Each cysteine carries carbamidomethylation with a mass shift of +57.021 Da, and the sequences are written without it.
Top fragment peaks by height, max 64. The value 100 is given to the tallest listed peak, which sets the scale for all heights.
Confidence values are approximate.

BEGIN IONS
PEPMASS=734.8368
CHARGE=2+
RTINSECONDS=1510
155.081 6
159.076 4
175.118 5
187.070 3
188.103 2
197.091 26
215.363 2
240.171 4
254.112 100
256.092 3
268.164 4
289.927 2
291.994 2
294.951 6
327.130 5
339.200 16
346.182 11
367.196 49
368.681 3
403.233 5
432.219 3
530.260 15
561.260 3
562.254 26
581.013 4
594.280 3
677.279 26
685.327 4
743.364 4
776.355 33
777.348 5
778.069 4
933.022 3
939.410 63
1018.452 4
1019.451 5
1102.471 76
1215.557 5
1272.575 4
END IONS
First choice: [+42.0106]-GPGLYYVDSEGNR
Confidence: confident, 99%
Close rivals: none found
Calculated monoisotopic mass: 1467.6630 Da | Error: -2.7 ppm | Intensity explained: 88% | From protein: Proteasome subunit beta type-5 (PSMB5, P28074) | Location: 167-179 | Protein's organism: Homo sapiens | Precursor neutral mass: 1467.659 Da | Order not fixed by the main ion series: S9-E10, G11-N12
What each peak is:
254.112 b(3)
1102.471 y(9)
939.410 y(8)
367.196 b(4)
776.355 y(7)
677.279 y(6)
197.091 b(2)
562.254 y(5)
339.200 a(4)
530.260 b(5)
346.182 y(3)
155.081 internal PG
327.130 internal YY
1215.557 y(10)
175.118 y(1)
268.164 internal PGL
1272.575 y(11)
685.327 y(12)(2+)
159.076 internal EG-CO
187.070 internal EG

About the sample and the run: The sample material stems from Homo sapiens. Recorded for this sample: run type: fraction series; strain: Jurkat; material: cell lysate; extract: ubiquitinated peptides (COFRADIC enrichment); method: Q Exactive. Digestion of the proteins employed trypsin. Fragmentation method: HCD.